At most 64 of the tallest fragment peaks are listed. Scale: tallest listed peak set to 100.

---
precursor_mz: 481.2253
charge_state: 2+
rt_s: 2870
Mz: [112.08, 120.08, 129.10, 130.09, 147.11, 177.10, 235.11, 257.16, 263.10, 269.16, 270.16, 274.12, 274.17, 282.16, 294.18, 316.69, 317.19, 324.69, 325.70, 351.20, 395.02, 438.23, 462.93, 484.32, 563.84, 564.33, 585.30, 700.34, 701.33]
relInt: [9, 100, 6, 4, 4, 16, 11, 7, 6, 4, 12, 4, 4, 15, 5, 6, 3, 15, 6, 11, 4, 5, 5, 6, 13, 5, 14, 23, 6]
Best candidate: GGFDFSGFK
Estimated confidence: almost certain
Other possibilities: none in contention
Chemical formula: C46H60N10O13; Calculated monoisotopic mass: 960.4341 Da; Precursor mass error: +2.0 ppm; Matched intensity: 57%; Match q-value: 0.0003; Peptide ends: one end was not made by the enzyme; Order taken from the database: G1-F3
Assignments: y1 +K 147.11, y2 +F 294.18, y3 +G 351.20, y4 +S 438.23, y5 +F 585.30, y6 +D 700.34, y1-H2O 129.10, y1-NH3 130.09, int FS 235.11, int FD 263.10, F immonium 120.08

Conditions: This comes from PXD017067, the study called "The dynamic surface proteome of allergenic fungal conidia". The peptides come from proteins digested with trypsin. Tandem mass spectra were obtained on Q Exactive.